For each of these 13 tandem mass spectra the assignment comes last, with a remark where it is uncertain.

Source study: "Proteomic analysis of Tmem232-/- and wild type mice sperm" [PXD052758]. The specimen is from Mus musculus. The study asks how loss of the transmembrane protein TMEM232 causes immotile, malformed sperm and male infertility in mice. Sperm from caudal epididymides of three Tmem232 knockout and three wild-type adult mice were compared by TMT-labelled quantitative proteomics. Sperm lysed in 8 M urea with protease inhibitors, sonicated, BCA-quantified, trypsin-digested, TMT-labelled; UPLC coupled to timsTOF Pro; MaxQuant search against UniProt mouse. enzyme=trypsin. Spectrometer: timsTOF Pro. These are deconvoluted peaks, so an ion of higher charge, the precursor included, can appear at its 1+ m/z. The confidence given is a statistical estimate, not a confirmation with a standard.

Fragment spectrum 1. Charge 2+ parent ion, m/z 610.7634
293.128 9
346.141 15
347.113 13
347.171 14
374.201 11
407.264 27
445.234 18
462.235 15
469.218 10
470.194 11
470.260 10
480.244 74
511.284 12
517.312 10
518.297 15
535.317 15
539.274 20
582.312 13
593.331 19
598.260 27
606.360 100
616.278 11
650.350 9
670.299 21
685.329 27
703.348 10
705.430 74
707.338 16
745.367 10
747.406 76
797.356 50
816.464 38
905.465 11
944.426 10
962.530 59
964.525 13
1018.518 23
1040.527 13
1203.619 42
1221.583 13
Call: WC[Carbamidomethyl]EYIMYR, probability 90%
Explained intensity: 5%
Cleavages seen: 4 of 7
Order not fixed by the main ion series: W1-C2, M6-R8
Annotated peaks: 582.312 = y4 | 347.113 = b2 | 469.218 = y3 | 745.367 = y5

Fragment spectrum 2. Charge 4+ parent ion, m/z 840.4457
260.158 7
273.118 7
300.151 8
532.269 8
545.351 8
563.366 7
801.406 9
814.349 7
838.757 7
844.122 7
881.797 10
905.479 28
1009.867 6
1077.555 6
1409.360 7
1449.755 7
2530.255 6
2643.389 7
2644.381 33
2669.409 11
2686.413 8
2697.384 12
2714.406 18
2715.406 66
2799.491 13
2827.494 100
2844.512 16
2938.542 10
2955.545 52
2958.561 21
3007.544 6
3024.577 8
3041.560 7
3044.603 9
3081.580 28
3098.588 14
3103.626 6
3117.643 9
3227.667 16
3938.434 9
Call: IALKHGFSETDIHILKHDLTC[Carbamidomethyl]VNALQSGQI, probability 90%
Explained intensity: 58%
Cleavages seen: 8 of 29
Order not fixed by the main ion series: I1-H5, G6-H13, I14-N23, S27-G28
Annotated peaks: 2827.494 = b25 | 2955.545 = b26 | 905.479 = b24^3+ | 3081.580 = b28-H2O | 2714.406 = b24 | 3227.667 = b29 | 2799.491 = a25 | 2697.384 = b24-NH3 | 881.797 = b23^3+ | 2938.542 = b26-NH3 | 545.351 = b5-H2O | 2686.413 = a24 | 532.269 = y5 | 3024.577 = b27-H2O | 300.151 = y3-NH3 | 1449.755 = b13 | 563.366 = b5 | 2643.389 = b23 | 273.118 = internal QSG | 260.158 = y2

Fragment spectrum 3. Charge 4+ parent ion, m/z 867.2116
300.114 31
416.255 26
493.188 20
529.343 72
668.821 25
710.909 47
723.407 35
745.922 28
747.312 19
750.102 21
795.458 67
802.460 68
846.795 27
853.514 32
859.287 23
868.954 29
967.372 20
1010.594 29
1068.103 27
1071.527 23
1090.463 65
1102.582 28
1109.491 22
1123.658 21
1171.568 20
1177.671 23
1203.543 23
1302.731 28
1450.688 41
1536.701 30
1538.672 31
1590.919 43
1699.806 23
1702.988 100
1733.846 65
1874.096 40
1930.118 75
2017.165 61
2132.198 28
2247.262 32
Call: M[Oxidation]LEGPHYYTILDSGGIIVAIEHSNRPINVIK, probability 60%
Annotated peaks: 1702.988 = y15 | 1930.118 = y18 | 795.458 = y14^2+ | 1090.463 = b9-H2O | 2017.165 = y19 | 1536.701 = b13 | 1302.731 = y24-H2O^2+ | 2132.198 = y20 | 745.922 = y13^2+ | 1177.671 = y10 | 1203.543 = b10-H2O

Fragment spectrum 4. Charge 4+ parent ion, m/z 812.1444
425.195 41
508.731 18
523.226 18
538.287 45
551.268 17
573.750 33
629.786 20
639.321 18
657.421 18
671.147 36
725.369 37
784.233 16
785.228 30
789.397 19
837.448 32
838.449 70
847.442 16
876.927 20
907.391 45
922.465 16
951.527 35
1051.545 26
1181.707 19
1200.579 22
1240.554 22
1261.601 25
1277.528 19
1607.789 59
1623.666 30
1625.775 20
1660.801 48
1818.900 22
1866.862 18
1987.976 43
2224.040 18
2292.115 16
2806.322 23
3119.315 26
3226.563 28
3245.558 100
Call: RC[Carbamidomethyl]EAFGWHTIIVDGHSVEELC[Carbamidomethyl]KAFGQAK, probability 60%
Annotated peaks: 3245.558 = parent | 1660.801 = y15 | 907.391 = b7 | 1987.976 = y18 | 1240.554 = b10-H2O | 629.786 = b10^2+ | 1625.775 = b14-NH3 | 2224.040 = b19 | 1866.862 = b16

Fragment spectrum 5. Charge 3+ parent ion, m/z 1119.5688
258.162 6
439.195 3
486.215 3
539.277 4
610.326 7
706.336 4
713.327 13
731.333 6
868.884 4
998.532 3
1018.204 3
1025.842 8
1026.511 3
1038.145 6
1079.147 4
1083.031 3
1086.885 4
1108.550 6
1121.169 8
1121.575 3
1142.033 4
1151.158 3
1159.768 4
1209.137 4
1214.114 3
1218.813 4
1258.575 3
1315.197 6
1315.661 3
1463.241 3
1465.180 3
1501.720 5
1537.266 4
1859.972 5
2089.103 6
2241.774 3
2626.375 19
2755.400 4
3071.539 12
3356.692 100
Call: VWQSTEPNLDVPMPQTLELHSVTHVIEEK, probability 60%
Annotated peaks: 3356.692 = parent | 2626.375 = y23 | 713.327 = b6-H2O | 3071.539 = y27 | 731.333 = b6 | 258.162 = a2 | 1859.972 = y16 | 2755.400 = y24 | 1463.241 = y26-H2O^2+

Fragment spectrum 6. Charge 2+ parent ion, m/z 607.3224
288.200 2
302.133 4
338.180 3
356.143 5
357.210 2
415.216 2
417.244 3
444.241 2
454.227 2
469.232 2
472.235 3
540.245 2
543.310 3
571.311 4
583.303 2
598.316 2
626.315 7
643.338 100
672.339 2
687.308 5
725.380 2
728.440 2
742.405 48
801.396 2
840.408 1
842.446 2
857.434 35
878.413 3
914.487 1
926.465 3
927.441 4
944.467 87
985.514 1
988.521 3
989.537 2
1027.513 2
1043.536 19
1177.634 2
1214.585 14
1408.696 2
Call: GLVSDVPEELR, probability 99%
Explained intensity: 86%
Cleavages seen: 7 of 10
Order not fixed by the main ion series: G1-L2, P7-E8, L10-R11
Annotated peaks: 643.338 = y5 | 944.467 = y8 | 742.405 = y6 | 857.434 = y7 | 1043.536 = y9 | 626.315 = y5-NH3 | 356.143 = internal PEE | 302.133 = internal VSD | 927.441 = y8-NH3 | 571.311 = b6 | 472.235 = b5 | 417.244 = y3 | 543.310 = a6 | 357.210 = b4 | 454.227 = b5-H2O | 288.200 = y2 | 598.316 = parent-H2O^2+ | 444.241 = a5 | 725.380 = y6-NH3 | 415.216 = internal LVSD | 840.408 = y7-NH3

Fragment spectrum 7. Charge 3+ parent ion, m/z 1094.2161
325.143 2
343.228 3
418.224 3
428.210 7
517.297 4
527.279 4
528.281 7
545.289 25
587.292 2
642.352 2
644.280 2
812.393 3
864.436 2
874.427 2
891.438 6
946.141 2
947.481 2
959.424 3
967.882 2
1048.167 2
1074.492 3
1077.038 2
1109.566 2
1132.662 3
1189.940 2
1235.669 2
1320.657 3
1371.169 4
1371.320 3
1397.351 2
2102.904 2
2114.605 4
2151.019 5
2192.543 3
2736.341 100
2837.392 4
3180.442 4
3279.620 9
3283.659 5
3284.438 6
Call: SSGTIVPPEVYPNTYSPTSAPQHHMASLLAK, probability 60%
Annotated peaks: 2736.341 = y25 | 545.289 = b6 | 428.210 = b5-H2O | 517.297 = a6 | 527.279 = b6-H2O | 642.352 = b7

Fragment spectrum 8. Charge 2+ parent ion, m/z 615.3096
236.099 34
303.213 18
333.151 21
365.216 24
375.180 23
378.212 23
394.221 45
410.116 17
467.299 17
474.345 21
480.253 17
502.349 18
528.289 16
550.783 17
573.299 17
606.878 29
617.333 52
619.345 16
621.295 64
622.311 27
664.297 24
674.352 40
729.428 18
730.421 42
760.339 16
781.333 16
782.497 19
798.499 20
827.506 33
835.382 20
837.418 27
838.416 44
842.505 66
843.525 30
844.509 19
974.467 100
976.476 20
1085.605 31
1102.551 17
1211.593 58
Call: AAIHYGVIDDR, probability 90%
Explained intensity: 19%
Cleavages seen: 4 of 10
Order not fixed by the main ion series: A1-I3, V7-R11
Annotated peaks: 974.467 = y8 | 617.333 = y5 | 674.352 = y6 | 837.418 = y7

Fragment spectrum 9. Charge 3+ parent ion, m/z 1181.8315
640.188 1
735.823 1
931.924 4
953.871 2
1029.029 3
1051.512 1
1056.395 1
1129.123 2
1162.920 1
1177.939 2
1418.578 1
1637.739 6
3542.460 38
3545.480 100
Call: GNC[Carbamidomethyl]FC[Carbamidomethyl]YGHASQC[Carbamidomethyl]APAPGAPAHAEGMVHGAC[Carbamidomethyl]IC[Carbamidomethyl]K, probability 60%
Annotated peaks: 1637.739 = y15 | 931.924 = y18^2+ | 953.871 = b18^2+ | 1418.578 = b27^2+

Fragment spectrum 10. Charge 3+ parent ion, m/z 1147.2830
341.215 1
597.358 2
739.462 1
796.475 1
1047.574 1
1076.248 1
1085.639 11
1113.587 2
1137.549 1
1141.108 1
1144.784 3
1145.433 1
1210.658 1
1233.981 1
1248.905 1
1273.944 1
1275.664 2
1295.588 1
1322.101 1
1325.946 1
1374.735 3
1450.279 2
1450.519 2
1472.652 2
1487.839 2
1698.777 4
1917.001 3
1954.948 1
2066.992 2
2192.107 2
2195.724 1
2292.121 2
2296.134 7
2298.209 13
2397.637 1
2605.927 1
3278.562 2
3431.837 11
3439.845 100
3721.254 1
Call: SSVVTAVKFTISDHPQPIDPLLKNC[Carbamidomethyl]IGDFLK, probability 55%
Annotated peaks: 3439.845 = parent | 1374.735 = b25^2+ | 1210.658 = y21^2+

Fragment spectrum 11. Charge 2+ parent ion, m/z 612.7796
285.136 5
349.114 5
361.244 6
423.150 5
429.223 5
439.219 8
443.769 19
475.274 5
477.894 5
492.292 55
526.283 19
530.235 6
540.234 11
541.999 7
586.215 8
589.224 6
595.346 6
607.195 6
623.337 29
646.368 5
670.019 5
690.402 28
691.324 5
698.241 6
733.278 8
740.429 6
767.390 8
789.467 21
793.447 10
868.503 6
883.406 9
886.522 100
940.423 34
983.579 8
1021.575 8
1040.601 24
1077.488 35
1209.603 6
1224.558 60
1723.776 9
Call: FHGMEMPFTK, probability 90%
Explained intensity: 26%
Cleavages seen: 4 of 9
Order not fixed by the main ion series: M4-M6, P7-K10
Annotated peaks: 1224.558 = parent | 1077.488 = y9 | 940.423 = y8 | 883.406 = y7 | 733.278 = b6 | 530.235 = y9-H2O^2+ | 285.136 = b2

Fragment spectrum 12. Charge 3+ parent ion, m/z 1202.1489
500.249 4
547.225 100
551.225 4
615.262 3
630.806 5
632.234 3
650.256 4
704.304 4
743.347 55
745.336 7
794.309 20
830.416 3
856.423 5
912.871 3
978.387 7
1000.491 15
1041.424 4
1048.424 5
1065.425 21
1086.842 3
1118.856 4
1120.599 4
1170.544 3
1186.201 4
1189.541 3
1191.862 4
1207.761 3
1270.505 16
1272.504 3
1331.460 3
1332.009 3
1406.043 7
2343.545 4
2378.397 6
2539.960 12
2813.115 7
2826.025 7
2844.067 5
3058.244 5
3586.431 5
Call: C[Carbamidomethyl]APGYTGSPSSPGGSC[Carbamidomethyl]QEC[Carbamidomethyl]EC[Carbamidomethyl]DPYGSLPVPC[Carbamidomethyl]DR, probability 90%
Explained intensity: 75%
Cleavages seen: 11 of 32
Order not fixed by the main ion series: C1-T6, G7-S8, P9-S10, P12-C16, Q17-E18, C19-D22, P23-Y24, G25-S26, P28-V29, P30-R33
Annotated peaks: 547.225 = y4 | 743.347 = y6 | 1065.425 = b11 | 794.309 = b8 | 1270.505 = y22^2+ | 1000.491 = y9 | 2539.960 = y22 | 1406.043 = y25^2+ | 978.387 = b10 | 856.423 = y7 | 2844.067 = b27-H2O | 630.806 = y11^2+ | 3058.244 = b29 | 650.256 = b6 | 1041.424 = y17^2+ | 912.871 = y15^2+ | 632.234 = b6-H2O

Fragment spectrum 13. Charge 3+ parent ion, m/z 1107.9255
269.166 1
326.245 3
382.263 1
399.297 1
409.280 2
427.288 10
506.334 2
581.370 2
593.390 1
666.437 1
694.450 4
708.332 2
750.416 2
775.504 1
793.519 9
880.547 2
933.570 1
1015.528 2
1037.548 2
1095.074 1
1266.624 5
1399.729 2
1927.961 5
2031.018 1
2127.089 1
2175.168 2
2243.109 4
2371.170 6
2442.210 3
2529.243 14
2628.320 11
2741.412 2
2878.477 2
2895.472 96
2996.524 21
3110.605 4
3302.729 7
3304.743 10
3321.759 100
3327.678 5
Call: VLLTPGLVSAQDVTPESDVLIRPVDETTNSR, probability 90%
Explained intensity: 87%
Cleavages seen: 11 of 30
Order not fixed by the main ion series: V1-L3, D12-T14, P15-D18, V19-R31
Annotated peaks: 3321.759 = parent | 2895.472 = y27 | 2996.524 = y28 | 2529.243 = y23 | 2628.320 = y24 | 427.288 = b4 | 793.519 = b8 | 2371.170 = y21 | 1927.961 = y17 | 2243.109 = y20 | 694.450 = b7 | 326.245 = b3 | 2442.210 = y22 | 409.280 = b4-H2O | 506.334 = b5-H2O | 1399.729 = y26^2+ | 880.547 = b9 | 2741.412 = y25 | 2878.477 = y27-NH3 | 581.370 = b6 | 750.416 = y13^2+ | 933.570 = b10-H2O | 399.297 = a4 | 775.504 = b8-H2O